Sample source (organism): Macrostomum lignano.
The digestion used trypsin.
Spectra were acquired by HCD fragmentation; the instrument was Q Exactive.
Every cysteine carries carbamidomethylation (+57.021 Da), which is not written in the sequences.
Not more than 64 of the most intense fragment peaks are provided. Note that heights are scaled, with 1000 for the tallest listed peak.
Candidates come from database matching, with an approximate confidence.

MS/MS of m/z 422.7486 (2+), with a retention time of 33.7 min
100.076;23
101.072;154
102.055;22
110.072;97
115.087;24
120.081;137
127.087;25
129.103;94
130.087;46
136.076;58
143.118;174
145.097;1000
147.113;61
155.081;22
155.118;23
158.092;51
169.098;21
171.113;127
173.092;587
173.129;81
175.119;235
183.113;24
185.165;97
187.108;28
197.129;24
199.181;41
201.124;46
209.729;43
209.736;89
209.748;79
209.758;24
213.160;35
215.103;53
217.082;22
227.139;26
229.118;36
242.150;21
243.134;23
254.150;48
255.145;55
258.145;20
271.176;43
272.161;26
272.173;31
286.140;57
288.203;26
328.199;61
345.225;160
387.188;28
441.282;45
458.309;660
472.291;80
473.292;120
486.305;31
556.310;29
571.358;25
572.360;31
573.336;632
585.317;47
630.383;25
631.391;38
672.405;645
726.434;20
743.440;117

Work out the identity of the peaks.
ion	m/z
y1	175.119
y2	288.203
y3	345.225
y4	458.309
y5	573.336
y6	672.405
y7	743.440
b2	173.092
b3	272.161
b4	387.188
y1-NH3	158.092
y2-NH3	271.176
y3-NH3	328.199
y4-NH3	441.282
y5-NH3	556.310
b2-H2O	155.081
b3-H2O	254.150
a2	145.097
int. AV-CO	143.118
int. AV	171.113
int. VD-CO	187.108
int. DL-CO	201.124
int. VD	215.103
int. DL	229.118
int. AVD	286.140

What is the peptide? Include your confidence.
1. TAVDLGLR, probability 99%

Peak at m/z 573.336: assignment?
Ion y5 is the peak at m/z 573.336: the last 5 residues (DLGLR), charge 1+.